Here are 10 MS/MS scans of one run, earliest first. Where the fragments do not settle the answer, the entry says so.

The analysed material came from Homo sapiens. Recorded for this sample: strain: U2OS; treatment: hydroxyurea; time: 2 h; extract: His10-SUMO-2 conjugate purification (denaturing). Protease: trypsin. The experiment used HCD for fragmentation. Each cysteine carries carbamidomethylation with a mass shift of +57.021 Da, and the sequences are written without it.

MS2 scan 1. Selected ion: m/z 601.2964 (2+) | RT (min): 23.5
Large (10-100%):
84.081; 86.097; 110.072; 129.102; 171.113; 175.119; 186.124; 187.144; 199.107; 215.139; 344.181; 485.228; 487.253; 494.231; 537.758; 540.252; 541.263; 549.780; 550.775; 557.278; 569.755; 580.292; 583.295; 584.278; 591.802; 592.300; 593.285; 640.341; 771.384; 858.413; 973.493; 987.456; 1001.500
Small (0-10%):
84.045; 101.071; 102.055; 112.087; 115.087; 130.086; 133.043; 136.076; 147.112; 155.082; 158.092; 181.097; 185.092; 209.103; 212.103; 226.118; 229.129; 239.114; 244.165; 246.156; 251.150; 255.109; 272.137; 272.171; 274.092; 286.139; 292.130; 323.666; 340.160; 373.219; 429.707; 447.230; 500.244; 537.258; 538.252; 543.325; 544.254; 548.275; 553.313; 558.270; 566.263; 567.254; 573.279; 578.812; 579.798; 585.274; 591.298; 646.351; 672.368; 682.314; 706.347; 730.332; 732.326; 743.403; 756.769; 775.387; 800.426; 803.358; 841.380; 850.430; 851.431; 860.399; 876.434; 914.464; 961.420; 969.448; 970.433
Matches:
1. TLESMSSYRK (0.99)
Protein: Bromodomain adjacent to zinc finger domain protein 2A (BAZ2A, Q9UIF9)
Interpreted peaks:
mz,ion
147.112,y1
553.313,y4
640.341,y5
771.384,y6
858.413,y7
429.707,y7++
987.456,y8
494.231,y8++
550.775,y9++
215.139,b2
344.181,b3
129.102,y1-H2O
130.086,y1-NH3
841.380,y7-NH3
969.448,y8-H2O
970.433,y8-NH3
485.228,y8-H2O++
187.144,a2
84.045,E-H2O immonium
84.081,K-NH3 immonium
86.097,L/I immonium
102.055,E immonium
112.087,R-NH3 immonium
136.076,Y immonium

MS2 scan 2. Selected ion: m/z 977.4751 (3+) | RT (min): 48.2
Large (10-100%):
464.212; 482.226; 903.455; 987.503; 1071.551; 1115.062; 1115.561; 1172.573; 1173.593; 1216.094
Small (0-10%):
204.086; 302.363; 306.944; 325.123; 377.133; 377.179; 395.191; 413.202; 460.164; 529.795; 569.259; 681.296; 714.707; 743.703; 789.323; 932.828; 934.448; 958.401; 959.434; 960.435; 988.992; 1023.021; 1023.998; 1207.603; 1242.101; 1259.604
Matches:
1. (pyro)-QLSTSSDSPAPASSSSQVTASTSQQPVRR (0.90)
Protein: KAT8 regulatory NSL complex subunit 1 (KANSL1, Q7Z3B3)
Interpreted peaks:
mz,ion
529.795,y9++
903.455,y17++
987.503,y19++
1023.021,y20++
1071.551,y21++
1115.062,y22++
1172.573,y23++
1216.094,y24++
1259.604,y25++
413.202,b4
789.323,b8
395.191,b4-H2O
482.226,b5-H2O
569.259,b6-H2O
377.133,int SSDS
1115.561,y22++ isotope

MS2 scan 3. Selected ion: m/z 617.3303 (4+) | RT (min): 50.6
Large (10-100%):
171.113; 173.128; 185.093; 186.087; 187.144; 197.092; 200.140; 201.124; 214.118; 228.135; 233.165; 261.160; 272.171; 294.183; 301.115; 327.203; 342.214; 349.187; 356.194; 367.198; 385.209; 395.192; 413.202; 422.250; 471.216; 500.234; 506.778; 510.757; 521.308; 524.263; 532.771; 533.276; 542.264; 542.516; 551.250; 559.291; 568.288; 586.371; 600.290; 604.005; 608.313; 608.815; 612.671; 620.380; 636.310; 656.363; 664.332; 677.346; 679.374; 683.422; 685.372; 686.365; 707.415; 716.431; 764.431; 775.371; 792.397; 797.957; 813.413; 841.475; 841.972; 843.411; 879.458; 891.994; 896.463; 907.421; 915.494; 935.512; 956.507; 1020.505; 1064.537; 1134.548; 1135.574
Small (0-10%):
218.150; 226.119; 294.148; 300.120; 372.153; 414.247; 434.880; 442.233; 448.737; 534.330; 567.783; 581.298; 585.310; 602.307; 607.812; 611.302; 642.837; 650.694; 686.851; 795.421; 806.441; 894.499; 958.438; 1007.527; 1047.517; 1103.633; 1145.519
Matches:
1. (pyro)-QSTISPSTSYSLKPHSVPPVSRK (0.99)
Protein: MAX gene-associated protein (MGA, Q8IWI9)
Interpreted peaks:
mz,ion
586.371,y5
683.422,y6
342.214,y6++
1103.633,y10
716.431,y13++
797.957,y14++
841.475,y15++
891.994,y16++
935.512,y17++
656.363,y18+++
685.372,y19+++
300.120,b3
413.202,b4
500.234,b5
707.415,y13-H2O++
395.192,b4-H2O
385.209,a4
294.183,int VPP
841.972,y15++ isotope

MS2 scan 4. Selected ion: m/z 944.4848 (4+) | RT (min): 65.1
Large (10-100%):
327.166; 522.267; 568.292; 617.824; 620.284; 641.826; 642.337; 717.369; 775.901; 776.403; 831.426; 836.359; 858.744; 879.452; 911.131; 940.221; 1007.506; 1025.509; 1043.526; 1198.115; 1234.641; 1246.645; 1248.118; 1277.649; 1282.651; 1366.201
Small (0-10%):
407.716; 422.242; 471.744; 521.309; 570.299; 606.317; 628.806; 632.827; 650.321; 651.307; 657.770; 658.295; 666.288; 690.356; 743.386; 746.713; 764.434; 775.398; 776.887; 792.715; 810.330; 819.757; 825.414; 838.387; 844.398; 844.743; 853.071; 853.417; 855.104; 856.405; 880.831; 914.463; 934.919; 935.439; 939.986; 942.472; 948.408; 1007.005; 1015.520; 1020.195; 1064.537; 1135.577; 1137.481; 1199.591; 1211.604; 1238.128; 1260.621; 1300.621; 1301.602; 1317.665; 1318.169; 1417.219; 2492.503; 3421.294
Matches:
1. GRTPSAFPQTPAAPPATLGEGSADTEDRKLPAPGADVK as its M+1 isotope (0.90)
Protein: Histone-lysine N-methyltransferase EHMT1 (EHMT1, Q9H9B1)
Interpreted peaks:
mz,ion
1007.005,y20++
1198.115,y24++
1246.645,y25++
831.426,y25+++
855.104,y26+++
1317.665,y27++
1366.201,y28++
911.131,y28+++
570.299,b6
717.369,b7
407.716,b8++
942.472,b9
471.744,b9++
1043.526,b10
522.267,b10++
1211.604,b12
606.317,b12++
1282.651,b13
641.826,b13++
690.356,b14++
1007.506,b30+++
1238.128,y25-NH3++
1025.509,b10-H2O
632.827,b13-H2O++
939.986,parent-NH3++++
327.166,int PQT
1318.169,y27++ isotope

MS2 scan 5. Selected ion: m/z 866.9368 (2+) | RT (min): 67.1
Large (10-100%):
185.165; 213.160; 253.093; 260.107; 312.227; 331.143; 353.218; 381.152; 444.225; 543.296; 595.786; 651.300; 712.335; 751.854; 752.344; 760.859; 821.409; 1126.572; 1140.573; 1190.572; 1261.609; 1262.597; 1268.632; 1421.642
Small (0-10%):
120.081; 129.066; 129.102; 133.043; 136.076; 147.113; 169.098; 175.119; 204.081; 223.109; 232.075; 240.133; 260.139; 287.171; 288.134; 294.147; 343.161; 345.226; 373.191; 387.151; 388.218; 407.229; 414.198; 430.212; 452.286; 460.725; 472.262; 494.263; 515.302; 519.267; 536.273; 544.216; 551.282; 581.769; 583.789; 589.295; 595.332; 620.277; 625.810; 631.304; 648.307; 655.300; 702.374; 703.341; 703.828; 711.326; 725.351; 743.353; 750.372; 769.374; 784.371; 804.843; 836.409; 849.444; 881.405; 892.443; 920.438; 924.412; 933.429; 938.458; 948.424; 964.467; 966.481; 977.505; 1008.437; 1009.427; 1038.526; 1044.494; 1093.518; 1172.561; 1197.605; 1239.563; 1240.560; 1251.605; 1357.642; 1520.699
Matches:
1. VLVCAPSNAAVDELM(ox)K (0.99)
Protein: Probable helicase senataxin (SETX, Q7Z333)
Interpreted peaks:
mz,ion
147.113,y1
294.147,y2
407.229,y3
536.273,y4
651.300,y5
750.372,y6
821.409,y7
892.443,y8
1093.518,y10
1190.572,y11
595.786,y11++
1261.609,y12
631.304,y12++
1421.642,y13
711.326,y13++
1520.699,y14
760.859,y14++
213.160,b2
312.227,b3
472.262,b4
543.296,b5
1197.605,b12
129.102,y1-H2O
1126.572,y11-CH4SO
1172.561,y11-H2O
1357.642,y13-CH4SO
751.854,y14-H2O++
752.344,y14-NH3++
966.481,b10-NH3
185.165,a2
515.302,a5
169.098,int AP
204.081,int CA-CO
232.075,int CA
260.107,int VC
331.143,int VCA
373.191,int LVC
444.225,int LVCA
133.043,C(cam) immonium

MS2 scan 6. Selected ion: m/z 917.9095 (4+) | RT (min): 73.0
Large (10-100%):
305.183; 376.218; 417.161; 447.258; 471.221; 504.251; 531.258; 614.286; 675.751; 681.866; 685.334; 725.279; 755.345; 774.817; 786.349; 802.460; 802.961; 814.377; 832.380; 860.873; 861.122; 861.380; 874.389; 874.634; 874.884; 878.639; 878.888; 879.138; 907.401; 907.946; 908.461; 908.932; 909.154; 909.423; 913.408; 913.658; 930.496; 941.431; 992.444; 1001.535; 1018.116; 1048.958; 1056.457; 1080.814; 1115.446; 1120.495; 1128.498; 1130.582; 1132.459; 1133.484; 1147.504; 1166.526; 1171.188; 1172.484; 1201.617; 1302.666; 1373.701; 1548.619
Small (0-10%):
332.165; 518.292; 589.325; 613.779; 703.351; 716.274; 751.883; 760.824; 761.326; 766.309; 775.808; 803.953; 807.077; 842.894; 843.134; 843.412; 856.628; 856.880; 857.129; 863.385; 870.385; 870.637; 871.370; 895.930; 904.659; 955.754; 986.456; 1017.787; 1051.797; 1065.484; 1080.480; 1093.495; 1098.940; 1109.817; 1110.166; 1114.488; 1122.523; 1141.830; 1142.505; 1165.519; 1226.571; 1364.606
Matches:
1. GVAGGSSTWFHNHSNSGGGWLSNSGAVDWNHNGTGR as its M+1 isotope (0.75)
2. GVAGGSSTWFHN(deam)HSNSGGGWLSNSGAVDWNHNGTGR (0.10)
3. something else (0.15)
Protein: Zinc finger protein 106 (ZNF106, Q9H2Y7)
Interpreted peaks (first sequence):
mz,ion
504.251,y5
755.345,y7
941.431,y8
471.221,y8++
1056.457,y9
1226.571,y11
613.779,y11++
786.349,y15++
842.894,y16++
1165.519,y23++
955.754,y27+++
1017.787,y28+++
1080.480,y30+++
1128.498,y32+++
1147.504,y33+++
1171.188,y34+++
878.639,y34++++
992.444,b20++
1048.958,b21++
1093.495,b32+++
761.326,b15-H2O++
913.408,parent-NH3++++
614.286,y11++ isotope
878.888,y34++++ isotope
879.138,y34++++ 2nd isotope
913.658,parent-NH3++++ isotope
1018.116,y28+++ isotope
1080.814,y30+++ isotope

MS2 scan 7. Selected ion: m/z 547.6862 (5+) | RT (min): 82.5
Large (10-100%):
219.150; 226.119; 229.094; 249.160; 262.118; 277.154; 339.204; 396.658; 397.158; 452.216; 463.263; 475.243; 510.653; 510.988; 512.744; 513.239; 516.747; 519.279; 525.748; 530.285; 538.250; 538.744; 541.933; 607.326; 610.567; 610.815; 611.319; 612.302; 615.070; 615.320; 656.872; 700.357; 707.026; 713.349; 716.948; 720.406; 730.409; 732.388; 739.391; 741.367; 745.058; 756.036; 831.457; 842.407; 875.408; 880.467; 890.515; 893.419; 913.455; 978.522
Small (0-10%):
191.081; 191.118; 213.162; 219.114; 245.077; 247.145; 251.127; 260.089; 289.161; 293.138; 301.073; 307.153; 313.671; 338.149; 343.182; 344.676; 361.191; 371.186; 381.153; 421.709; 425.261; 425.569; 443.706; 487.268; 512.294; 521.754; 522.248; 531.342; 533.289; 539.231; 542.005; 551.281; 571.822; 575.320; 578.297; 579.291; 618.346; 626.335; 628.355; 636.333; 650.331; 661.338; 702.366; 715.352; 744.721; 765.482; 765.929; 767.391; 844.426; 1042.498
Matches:
1. IYPQIPDHLKEPFLEATDNSHLR as its M+1 isotope (0.90)
Protein: Squalene monooxygenase (SQLE, Q14534)
Interpreted peaks:
mz,ion
425.261,y3
512.294,y4
626.335,y5
313.671,y5++
741.367,y6
371.186,y6++
842.407,y7
421.709,y7++
913.455,y8
1042.498,y9
521.754,y9++
578.297,y10++
700.357,y12++
636.333,y16+++
707.026,y18+++
744.721,y19+++
277.154,b2
512.744,y9-H2O++
513.239,y9-NH3++
530.285,b9-H2O++
249.160,a2
339.204,int PQI
551.281,int PQIPD
745.058,y19+++ isotope

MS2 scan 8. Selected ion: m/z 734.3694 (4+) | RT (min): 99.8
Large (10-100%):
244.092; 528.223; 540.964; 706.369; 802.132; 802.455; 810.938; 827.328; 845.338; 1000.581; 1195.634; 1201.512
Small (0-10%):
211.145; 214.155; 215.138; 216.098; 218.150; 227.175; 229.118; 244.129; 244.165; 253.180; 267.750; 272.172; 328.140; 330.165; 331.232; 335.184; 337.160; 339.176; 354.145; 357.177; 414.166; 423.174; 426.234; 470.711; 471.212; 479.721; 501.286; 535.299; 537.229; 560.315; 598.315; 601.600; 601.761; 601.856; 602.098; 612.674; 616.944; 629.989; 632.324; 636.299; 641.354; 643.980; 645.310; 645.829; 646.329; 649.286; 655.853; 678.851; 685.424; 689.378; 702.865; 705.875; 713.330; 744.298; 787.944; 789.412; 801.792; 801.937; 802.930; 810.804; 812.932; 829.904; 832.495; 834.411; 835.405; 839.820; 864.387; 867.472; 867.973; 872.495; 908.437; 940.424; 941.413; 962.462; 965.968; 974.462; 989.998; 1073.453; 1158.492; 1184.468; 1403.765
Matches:
1. (carb)-HFAESETLDQLPLTNPEHFGTPVIAK (0.99)
Protein: AT-rich interactive domain-containing protein 4A (ARID4A, P29374)
Interpreted peaks:
mz,ion
218.150,y2
331.232,y3
685.424,y7
832.495,y8
1195.634,y11
705.875,y13++
810.938,y15++
540.964,y15+++
867.472,y16++
328.140,b2
528.223,b4
744.298,b6
845.338,b7
423.174,b7++
479.721,b8++
1073.453,b9
537.229,b9++
1201.512,b10
801.937,y15-H2O++
827.328,b7-H2O
414.166,b7-H2O++
940.424,b8-H2O
470.711,b8-H2O++
1184.468,b10-NH3
649.286,b11-NH3++
974.462,b17-H2O++
211.145,int LP
215.138,int TL
216.098,int TN
229.118,int LD
244.092,int DQ
330.165,int TLD
357.177,int LDQ
426.234,int PLTN

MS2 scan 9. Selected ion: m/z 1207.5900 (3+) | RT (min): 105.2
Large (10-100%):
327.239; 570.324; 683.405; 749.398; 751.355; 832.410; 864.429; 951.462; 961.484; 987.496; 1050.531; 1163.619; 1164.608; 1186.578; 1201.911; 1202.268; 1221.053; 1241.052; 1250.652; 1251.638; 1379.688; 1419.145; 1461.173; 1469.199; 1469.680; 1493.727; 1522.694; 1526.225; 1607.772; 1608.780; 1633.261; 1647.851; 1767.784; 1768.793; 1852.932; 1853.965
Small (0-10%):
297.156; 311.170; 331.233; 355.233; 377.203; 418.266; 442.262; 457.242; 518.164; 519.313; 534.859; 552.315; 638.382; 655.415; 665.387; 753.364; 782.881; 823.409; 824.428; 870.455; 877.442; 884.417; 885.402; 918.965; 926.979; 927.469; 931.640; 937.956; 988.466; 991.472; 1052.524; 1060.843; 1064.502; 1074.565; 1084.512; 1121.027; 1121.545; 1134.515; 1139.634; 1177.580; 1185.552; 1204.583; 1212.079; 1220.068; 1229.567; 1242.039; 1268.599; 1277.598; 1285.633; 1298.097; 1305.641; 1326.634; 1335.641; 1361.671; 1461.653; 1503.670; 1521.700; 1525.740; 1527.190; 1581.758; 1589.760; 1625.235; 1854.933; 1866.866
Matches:
1. LAGLSQITNQLHTFNDVCNNESLVSDTETSIAK as its M+1 isotope (0.75)
2. LAGLSQITNQLHTFN(deam)DVCNNESLVSDTETSIAK (0.05)
3. something else (0.20)
Either deamidation, or the instrument picked a heavier isotope.
Protein: Ubiquitin carboxyl-terminal hydrolase 34 (USP34, Q70CQ2)
Interpreted peaks (first sequence):
mz,ion
331.233,y3
418.266,y4
519.313,y5
749.398,y7
864.429,y8
951.462,y9
1050.531,y10
1163.619,y11
1250.652,y12
1379.688,y13
1493.727,y14
1607.772,y15
1767.784,y16
884.417,y16++
1866.866,y17
991.472,y18++
1241.052,y22++
1469.199,y26++
1525.740,y27++
1589.760,y28++
1633.261,y29++
355.233,b4
442.262,b5
570.324,b6
683.405,b7
1139.634,b11
877.442,b16++
1852.932,b17
926.979,b17++
1121.027,b20++
1185.552,b21++
1285.633,b23++
1361.671,y13-H2O
552.315,b6-H2O
665.387,b7-H2O
1220.068,b22-H2O++
1326.634,b24-NH3++
327.239,a4
655.415,a7
457.242,int QITN
518.164,int CNNE
1608.780,y15 isotope
1768.793,y16 isotope

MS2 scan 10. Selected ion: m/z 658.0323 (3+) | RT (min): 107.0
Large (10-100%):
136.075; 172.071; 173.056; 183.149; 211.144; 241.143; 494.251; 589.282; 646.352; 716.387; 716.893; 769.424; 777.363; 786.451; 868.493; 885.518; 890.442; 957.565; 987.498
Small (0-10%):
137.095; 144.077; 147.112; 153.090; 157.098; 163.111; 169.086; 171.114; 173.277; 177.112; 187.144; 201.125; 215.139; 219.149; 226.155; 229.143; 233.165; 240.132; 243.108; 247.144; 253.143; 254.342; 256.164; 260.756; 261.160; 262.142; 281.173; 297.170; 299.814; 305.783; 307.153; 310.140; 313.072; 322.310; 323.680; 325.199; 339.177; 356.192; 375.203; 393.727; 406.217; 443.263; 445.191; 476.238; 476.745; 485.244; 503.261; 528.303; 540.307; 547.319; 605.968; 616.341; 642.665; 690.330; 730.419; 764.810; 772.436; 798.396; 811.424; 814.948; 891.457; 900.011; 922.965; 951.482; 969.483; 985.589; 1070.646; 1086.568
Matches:
1. FINQLLGVVPLSTPTEDK as its M+1 isotope (0.90)
Protein: N-alpha-acetyltransferase 25, NatB auxiliary subunit (NAA25, Q14CX7)
Interpreted peaks:
mz,ion
147.112,y1
262.142,y2
589.282,y5
690.330,y6
777.363,y7
890.442,y8
987.498,y9
494.251,y9++
1086.568,y10
261.160,b2
375.203,b3
503.261,b4
616.341,b5
786.451,b7
885.518,b8
969.483,y9-H2O
769.424,b7-NH3
868.493,b8-NH3
233.165,a2
157.098,int GV
171.114,int LG
183.149,int PL-CO
201.125,int LS
211.144,int PL
243.108,int NQ
256.164,int GVV
356.192,int INQ